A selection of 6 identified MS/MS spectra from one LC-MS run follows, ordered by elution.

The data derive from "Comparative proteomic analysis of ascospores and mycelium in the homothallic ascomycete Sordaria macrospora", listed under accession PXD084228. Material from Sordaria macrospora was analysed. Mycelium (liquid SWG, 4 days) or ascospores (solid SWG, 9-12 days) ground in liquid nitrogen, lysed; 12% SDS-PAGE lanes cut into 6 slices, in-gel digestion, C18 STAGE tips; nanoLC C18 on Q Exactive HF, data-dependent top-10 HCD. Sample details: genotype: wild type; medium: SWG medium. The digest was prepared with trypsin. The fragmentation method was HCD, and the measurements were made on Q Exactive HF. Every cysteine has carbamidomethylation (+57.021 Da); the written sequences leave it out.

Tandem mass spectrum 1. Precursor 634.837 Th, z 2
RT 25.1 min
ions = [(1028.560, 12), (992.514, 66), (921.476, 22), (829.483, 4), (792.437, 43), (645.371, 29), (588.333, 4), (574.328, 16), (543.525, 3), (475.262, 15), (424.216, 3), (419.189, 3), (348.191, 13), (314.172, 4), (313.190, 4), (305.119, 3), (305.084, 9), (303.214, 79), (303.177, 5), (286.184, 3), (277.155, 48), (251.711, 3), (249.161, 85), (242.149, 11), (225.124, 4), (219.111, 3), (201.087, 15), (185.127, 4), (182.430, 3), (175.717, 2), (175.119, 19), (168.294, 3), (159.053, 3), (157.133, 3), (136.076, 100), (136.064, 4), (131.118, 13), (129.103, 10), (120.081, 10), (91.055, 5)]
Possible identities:
1. YLAEFAVGDKR - very high
Molecular formula: C58H89N15O17
Bond coverage: 8 of 10
Peak annotations:
mz,ion
120.081,F immonium
136.076,Y immonium
157.133,int. LA-CO
175.119,y(1)
185.127,int. LA
201.087,int. AE
219.111,int. FA
249.161,a(2)
277.155,b(2)
286.184,y(2)-NH3
303.214,y(2)
314.172,int. LAE
348.191,b(3)
419.189,int. AEFA
475.262,y(4)
574.328,y(5)
645.371,y(6)
792.437,y(7)
921.476,y(8)
992.514,y(9)

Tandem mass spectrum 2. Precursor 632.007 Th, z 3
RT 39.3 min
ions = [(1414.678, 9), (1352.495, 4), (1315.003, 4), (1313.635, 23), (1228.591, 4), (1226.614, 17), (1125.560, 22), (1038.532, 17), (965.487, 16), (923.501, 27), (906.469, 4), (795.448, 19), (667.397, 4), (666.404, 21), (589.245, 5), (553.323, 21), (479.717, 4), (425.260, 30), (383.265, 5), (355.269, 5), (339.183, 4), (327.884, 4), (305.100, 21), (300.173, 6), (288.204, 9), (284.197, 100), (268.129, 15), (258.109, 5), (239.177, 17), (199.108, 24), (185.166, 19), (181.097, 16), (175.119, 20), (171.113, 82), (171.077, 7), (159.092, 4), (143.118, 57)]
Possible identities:
1. GLLVPTSTSDQELQHLR - very high
Molecular formula: C81H136N24O28
Bond coverage: 15 of 16
Peak annotations:
mz,ion
143.118,a(2)
171.113,b(2)
175.119,y(1)
181.097,int. PT-H2O
199.108,int. PT
258.109,int. QE
284.197,b(3)
288.204,y(2)
355.269,a(4)
383.265,b(4)
425.260,y(3)
553.323,y(4)
589.245,int. PTSTSD
666.404,y(5)
795.448,y(6)
906.469,y(7)-NH3
923.501,y(7)
1038.532,y(8)
1125.560,y(9)
1226.614,y(10)
1228.591,b(12)
1313.635,y(11)
1414.678,y(12)

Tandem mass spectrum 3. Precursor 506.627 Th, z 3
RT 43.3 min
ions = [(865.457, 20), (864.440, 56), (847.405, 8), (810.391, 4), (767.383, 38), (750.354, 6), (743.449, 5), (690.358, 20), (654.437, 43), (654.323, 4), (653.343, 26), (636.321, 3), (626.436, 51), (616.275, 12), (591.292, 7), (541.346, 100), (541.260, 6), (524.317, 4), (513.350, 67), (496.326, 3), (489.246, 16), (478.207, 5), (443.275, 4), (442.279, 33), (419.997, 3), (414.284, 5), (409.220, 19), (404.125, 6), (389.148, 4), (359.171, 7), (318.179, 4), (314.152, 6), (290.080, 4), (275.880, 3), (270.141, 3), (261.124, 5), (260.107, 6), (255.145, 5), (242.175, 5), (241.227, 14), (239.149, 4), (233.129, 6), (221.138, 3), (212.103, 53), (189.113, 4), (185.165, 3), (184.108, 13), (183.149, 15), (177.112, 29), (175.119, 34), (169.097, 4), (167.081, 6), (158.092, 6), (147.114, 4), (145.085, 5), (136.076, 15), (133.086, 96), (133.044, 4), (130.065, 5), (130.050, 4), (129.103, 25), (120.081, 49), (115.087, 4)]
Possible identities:
1. RITAVIPNFPYAR - very high
Molecular formula: C71H112N20O17
Bond coverage: 7 of 12
Peak annotations:
mz,ion
120.081,F immonium
136.076,Y immonium
158.092,y(1)-NH3
175.119,y(1)
184.108,int. PN-CO
212.103,int. PN
233.129,int. PY-CO
261.124,int. PY
359.171,int. PNF
409.220,y(3)
414.284,a(4)
442.279,b(4)
489.246,y(4)-NH3
513.350,a(5)
524.317,b(5)-NH3
541.346,b(5)
626.436,a(6)
636.321,y(5)-NH3
653.343,y(5)
654.437,b(6)
750.354,y(6)-NH3
767.383,y(6)
847.405,y(7)-NH3
864.440,y(7)

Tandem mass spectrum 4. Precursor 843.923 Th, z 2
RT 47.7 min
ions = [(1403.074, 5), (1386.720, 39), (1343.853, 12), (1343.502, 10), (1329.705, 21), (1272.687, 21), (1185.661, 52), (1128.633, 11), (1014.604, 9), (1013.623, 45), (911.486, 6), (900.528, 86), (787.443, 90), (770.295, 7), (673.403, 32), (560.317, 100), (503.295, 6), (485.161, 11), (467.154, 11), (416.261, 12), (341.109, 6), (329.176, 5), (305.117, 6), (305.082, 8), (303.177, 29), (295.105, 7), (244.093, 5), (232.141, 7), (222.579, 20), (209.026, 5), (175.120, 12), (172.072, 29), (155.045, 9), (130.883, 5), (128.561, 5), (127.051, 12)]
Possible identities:
1. GNEGGSGDIINIGSIAGR - very high
Molecular formula: C68H115N23O27
Bond coverage: 16 of 17
Peak annotations:
mz,ion
155.045,b(2)-NH3
172.072,b(2)
175.120,y(1)
232.141,y(2)
244.093,int. NE
303.177,y(3)
341.109,b(4)-NH3
416.261,y(4)
485.161,b(6)-NH3
503.295,y(5)
560.317,y(6)
673.403,y(7)
770.295,b(9)-NH3
787.443,y(8)
900.528,y(9)
1013.623,y(10)
1128.633,y(11)
1185.661,y(12)
1272.687,y(13)
1329.705,y(14)
1386.720,y(15)

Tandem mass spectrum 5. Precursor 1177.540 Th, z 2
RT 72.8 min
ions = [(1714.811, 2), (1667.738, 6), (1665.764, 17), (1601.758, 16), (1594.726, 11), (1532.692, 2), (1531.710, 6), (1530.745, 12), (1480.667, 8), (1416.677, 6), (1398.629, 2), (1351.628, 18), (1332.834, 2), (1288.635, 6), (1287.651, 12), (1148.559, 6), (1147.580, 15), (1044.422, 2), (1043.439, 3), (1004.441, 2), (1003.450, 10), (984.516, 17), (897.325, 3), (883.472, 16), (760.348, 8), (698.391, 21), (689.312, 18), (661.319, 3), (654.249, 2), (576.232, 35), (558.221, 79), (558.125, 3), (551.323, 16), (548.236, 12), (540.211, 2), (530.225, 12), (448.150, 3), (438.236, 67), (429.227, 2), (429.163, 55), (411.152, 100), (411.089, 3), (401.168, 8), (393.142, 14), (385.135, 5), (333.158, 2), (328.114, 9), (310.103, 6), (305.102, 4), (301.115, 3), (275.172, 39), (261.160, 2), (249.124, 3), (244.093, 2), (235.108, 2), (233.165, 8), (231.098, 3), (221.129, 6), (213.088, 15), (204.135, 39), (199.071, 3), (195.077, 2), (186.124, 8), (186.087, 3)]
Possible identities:
1. (pyro)-QSETFIANEGM(ox)YTGQFIYAGK - very high
Molecular formula: C106H152N24O35S
Bond coverage: 16 of 20
Peak annotations:
mz,ion
186.087,int. AN
186.124,y(2)-H2O
199.071,b(2)
204.135,y(2)
213.088,int. ET-H2O
221.129,int. TF-CO
231.098,int. ET
233.165,int. FI-CO
235.108,int. YA
244.093,int. NE
249.124,int. TF
261.160,int. FI
275.172,y(3)
301.115,int. NEG
310.103,b(3)-H2O
328.114,b(3)
333.158,int. GQF
401.168,a(4)
411.152,b(4)-H2O
429.163,b(4)
438.236,y(4)
448.150,int. NEGM(ox)
548.236,a(5)
551.323,y(5)
558.221,b(5)-H2O
576.232,b(5)
661.319,a(6)
689.312,b(6)
698.391,y(6)
760.348,b(7)
883.472,y(8)
984.516,y(9)
1003.450,b(9)
1043.439,b(10)-NH3
1147.580,y(10)
1351.628,y(12)
1416.677,y(13)-CH4SO
1480.667,y(13)
1594.726,y(14)
1601.758,y(15)-CH4SO
1665.764,y(15)

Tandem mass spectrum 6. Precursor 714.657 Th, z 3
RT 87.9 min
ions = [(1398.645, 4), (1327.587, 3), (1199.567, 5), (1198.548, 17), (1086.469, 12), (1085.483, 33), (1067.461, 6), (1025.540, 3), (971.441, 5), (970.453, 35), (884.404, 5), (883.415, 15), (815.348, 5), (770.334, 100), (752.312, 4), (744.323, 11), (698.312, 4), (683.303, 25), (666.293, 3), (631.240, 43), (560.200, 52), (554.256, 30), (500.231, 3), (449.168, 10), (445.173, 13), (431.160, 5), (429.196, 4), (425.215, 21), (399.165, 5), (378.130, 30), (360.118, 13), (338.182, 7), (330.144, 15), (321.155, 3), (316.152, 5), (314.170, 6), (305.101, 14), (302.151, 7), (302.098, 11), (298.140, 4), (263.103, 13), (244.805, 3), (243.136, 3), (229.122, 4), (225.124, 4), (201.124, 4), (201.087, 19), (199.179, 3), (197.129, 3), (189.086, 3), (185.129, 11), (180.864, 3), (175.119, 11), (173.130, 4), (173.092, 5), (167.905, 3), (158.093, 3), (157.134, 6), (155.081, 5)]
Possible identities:
1. (pyro)-QAFDDAIAELDSLSEESYR - very high
Molecular formula: C92H136N22O37
Bond coverage: 16 of 18
Peak annotations:
mz,ion
155.081,a(2)
157.134,int. AI-CO
158.093,y(1)-NH3
173.092,int. AE-CO
173.130,int. SL-CO
175.119,y(1)
185.129,int. AI
201.087,int. AE
201.124,int. SL
225.124,int. EL-H2O
243.136,int. EL
263.103,int. FD
298.140,int. LDS-H2O
302.098,int. DDA
302.151,a(3)
314.170,int. IAE
316.152,int. LDS
321.155,y(2)-NH3
330.144,b(3)
338.182,y(2)
378.130,int. FDD
425.215,y(3)
429.196,int. AELD
445.173,b(4)
449.168,int. AFDD
554.256,y(4)
560.200,b(5)
631.240,b(6)
683.303,y(5)
744.323,b(7)
752.312,y(6)-H2O
770.334,y(6)
815.348,b(8)
883.415,y(7)
970.453,y(8)
971.441,y(17)-H2O++
1067.461,y(9)-H2O
1085.483,y(9)
1198.548,y(10)
1327.587,y(11)
1398.645,y(12)